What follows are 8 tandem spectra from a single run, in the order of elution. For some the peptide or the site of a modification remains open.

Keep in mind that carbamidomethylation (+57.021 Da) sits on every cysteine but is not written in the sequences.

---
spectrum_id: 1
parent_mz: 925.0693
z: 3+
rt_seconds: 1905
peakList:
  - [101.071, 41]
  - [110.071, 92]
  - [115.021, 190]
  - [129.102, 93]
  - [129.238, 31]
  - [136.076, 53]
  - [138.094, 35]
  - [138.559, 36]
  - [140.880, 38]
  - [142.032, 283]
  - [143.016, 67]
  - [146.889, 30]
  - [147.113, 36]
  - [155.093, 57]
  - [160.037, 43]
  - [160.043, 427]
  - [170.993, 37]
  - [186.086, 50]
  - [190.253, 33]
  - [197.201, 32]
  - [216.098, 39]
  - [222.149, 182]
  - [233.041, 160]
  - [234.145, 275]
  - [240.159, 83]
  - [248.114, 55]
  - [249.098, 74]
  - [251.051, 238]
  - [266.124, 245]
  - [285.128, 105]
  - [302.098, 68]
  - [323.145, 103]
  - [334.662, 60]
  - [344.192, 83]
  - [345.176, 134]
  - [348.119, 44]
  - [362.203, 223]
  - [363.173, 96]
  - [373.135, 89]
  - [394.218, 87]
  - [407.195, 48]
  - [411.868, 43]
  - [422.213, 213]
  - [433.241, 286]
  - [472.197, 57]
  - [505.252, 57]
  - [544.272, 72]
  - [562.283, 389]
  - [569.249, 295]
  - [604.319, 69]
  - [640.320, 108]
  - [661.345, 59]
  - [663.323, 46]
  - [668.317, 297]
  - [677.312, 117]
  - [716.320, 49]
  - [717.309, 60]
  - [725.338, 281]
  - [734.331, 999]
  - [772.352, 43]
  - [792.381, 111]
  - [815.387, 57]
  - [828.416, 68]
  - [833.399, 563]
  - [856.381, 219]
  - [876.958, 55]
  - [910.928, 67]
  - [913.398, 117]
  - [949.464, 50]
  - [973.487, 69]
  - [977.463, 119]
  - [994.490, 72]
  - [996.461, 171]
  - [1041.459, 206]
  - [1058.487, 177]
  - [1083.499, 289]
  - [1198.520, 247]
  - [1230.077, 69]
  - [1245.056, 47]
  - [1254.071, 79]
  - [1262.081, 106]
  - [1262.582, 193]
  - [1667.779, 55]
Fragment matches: none made
Call: no confident match

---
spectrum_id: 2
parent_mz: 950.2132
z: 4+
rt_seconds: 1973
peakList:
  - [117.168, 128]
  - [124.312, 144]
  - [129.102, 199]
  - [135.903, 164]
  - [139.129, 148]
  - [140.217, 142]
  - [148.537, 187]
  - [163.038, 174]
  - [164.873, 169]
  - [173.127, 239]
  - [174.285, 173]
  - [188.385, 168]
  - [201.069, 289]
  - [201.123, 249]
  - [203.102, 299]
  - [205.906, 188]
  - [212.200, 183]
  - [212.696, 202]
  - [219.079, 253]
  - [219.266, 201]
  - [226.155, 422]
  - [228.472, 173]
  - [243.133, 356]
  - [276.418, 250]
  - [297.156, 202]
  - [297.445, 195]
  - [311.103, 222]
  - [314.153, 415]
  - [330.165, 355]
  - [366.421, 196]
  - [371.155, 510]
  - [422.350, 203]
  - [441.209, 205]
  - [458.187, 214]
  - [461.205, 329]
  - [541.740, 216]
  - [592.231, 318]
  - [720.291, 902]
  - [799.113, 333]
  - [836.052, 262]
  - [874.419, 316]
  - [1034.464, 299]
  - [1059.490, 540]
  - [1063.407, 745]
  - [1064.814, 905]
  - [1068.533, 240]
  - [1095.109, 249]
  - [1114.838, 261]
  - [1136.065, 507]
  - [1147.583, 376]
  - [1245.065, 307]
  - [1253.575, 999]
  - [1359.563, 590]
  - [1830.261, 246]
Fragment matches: none made
Call: unknown

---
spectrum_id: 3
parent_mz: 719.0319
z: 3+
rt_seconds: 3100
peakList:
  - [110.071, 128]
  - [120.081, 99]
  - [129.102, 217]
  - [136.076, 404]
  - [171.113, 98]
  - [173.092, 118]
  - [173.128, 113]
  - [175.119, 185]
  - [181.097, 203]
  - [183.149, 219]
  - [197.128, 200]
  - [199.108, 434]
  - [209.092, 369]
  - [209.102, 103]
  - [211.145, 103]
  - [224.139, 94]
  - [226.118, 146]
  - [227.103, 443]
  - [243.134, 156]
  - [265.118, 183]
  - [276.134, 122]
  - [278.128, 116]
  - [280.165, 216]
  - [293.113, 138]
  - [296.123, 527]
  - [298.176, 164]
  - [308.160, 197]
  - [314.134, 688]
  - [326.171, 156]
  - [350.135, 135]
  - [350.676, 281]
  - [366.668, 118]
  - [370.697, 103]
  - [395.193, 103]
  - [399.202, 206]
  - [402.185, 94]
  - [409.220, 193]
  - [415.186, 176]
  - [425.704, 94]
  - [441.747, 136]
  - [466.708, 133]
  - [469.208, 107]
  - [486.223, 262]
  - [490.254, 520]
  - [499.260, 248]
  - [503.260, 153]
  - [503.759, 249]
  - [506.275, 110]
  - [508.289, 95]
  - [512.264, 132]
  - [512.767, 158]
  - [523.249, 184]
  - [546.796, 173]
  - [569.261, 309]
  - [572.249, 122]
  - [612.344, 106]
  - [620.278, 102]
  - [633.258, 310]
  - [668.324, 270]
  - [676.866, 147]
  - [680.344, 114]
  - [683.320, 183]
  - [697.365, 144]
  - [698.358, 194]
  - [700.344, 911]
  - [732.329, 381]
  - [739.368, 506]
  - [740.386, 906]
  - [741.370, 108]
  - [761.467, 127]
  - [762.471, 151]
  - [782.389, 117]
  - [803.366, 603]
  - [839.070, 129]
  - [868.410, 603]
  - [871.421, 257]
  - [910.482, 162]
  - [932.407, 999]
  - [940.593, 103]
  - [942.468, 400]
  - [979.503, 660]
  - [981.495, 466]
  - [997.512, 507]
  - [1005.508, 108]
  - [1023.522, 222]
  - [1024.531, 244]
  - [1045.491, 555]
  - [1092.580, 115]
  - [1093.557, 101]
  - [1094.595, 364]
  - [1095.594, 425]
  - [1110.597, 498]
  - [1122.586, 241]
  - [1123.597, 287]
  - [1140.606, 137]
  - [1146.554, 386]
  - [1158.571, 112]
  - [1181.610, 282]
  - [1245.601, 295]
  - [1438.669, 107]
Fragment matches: none made
Call: not identified

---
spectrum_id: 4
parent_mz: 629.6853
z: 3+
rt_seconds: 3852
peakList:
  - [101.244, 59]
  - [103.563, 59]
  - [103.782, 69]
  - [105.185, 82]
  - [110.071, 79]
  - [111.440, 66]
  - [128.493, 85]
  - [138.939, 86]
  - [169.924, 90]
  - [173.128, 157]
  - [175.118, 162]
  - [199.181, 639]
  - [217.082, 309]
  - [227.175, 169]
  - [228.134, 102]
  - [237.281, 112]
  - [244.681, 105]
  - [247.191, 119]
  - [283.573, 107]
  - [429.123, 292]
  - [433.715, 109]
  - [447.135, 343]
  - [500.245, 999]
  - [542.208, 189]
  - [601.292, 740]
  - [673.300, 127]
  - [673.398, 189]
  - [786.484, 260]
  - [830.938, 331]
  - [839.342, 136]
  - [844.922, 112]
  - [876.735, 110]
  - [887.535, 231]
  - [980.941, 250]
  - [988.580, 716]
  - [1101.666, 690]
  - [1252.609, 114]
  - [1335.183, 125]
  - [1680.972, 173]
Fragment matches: none made
Call: unidentified

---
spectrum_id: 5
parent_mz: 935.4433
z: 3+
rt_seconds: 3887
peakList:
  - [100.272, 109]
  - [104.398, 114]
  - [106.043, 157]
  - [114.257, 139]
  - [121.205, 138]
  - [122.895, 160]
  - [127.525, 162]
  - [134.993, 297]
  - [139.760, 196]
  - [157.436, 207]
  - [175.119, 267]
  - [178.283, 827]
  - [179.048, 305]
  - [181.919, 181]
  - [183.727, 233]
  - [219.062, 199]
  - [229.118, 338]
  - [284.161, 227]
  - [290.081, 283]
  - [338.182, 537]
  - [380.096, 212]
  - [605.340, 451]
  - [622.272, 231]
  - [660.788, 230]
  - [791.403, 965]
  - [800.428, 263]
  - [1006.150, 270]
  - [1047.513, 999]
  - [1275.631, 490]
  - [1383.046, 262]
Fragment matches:
- 175.119: y1+
- 338.182: y2+
- 605.340: y5+
- 791.403: y7+
- 1047.513: y10+
- 1275.631: y12+
Call: TEPMAWNETADLGLDIGAQGEPLGYR
ID confidence: 60%

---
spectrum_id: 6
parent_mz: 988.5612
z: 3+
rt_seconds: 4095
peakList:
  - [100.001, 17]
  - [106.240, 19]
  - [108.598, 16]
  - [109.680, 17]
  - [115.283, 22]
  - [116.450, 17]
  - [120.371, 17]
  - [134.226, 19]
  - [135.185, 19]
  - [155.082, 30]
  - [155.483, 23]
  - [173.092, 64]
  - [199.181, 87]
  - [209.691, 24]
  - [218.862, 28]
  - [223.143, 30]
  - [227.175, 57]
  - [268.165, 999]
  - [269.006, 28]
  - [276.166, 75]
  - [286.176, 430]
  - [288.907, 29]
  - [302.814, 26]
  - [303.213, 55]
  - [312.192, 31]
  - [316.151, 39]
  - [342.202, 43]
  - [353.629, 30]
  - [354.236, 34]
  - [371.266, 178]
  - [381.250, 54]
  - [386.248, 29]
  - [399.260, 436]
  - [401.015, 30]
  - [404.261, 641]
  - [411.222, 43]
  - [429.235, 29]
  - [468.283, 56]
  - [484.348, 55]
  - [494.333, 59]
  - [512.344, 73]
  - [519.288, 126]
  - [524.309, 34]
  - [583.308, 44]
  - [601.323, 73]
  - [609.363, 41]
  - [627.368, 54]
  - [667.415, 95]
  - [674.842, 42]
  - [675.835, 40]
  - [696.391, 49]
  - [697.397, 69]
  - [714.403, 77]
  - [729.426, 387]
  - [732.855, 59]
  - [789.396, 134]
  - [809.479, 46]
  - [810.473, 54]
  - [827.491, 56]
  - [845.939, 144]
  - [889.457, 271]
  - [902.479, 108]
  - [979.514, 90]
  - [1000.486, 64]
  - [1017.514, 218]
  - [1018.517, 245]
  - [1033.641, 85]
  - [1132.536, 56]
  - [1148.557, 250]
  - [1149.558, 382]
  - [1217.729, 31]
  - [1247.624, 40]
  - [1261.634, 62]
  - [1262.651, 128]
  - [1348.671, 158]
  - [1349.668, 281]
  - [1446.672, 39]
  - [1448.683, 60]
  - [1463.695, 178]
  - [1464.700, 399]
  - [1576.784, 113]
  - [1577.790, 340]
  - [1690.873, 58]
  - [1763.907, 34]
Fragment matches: none made
Call: unknown

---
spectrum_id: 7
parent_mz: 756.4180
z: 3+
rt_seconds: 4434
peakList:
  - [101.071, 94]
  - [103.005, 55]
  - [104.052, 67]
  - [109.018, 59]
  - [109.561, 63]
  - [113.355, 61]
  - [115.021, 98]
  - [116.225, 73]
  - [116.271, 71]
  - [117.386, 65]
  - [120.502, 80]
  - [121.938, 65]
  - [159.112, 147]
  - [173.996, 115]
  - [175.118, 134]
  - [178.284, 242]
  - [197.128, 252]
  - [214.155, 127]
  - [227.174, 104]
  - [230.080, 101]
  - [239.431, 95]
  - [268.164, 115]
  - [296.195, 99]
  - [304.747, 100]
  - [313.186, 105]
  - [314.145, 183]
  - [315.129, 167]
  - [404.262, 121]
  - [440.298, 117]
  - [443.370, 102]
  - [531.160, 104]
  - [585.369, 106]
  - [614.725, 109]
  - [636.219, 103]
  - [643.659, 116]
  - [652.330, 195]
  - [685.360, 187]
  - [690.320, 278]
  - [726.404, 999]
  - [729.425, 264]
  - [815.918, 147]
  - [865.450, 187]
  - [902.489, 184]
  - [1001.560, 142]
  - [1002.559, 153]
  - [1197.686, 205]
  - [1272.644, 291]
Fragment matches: none made
Call: no reliable match

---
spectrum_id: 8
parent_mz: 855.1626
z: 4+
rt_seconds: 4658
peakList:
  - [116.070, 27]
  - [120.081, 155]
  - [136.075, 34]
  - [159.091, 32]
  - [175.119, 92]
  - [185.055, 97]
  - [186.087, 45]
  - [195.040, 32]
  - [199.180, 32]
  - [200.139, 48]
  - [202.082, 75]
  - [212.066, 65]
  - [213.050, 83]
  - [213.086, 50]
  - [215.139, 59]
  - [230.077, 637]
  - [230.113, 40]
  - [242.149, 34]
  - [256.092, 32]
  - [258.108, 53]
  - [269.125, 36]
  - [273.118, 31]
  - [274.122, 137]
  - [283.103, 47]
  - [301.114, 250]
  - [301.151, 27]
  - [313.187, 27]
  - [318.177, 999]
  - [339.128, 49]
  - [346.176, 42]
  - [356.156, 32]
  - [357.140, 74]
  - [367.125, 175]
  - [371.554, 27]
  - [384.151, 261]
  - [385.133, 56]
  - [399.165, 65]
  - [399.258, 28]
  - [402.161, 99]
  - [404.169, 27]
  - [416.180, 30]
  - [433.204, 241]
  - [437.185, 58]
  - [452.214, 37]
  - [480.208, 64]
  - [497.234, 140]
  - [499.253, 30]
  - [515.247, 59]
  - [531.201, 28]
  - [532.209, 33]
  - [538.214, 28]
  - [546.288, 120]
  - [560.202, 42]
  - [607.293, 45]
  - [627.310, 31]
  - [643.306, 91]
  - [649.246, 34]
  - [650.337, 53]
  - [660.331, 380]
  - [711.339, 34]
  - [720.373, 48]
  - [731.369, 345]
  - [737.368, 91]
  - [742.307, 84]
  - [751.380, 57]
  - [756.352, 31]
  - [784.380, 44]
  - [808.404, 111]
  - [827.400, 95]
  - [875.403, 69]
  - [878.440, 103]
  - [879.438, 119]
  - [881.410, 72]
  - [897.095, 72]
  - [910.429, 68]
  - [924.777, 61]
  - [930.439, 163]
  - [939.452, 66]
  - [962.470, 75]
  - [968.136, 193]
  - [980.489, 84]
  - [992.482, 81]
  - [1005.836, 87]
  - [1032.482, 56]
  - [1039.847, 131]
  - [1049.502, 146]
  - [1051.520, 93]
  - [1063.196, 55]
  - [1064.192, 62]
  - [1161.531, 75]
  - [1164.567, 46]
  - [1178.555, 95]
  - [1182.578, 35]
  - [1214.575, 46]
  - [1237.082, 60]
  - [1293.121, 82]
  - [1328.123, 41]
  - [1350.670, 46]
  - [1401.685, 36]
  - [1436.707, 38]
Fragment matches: none made
Call: unknown

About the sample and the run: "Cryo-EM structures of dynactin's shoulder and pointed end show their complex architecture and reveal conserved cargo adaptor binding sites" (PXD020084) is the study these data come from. The sample was taken from Homo sapiens. The sample: run type: fraction series; material: purified dynactin complex from brain; treatment: BS3 crosslinking; dose: 1.5 mM BS3; time: 2 hours crosslinking at 4 °C; extract: peptide size exclusion crosslink enrichment; fraction: SEC fraction 10. Protease: trypsin. Mass spectrometer: Orbitrap Fusion Lumos.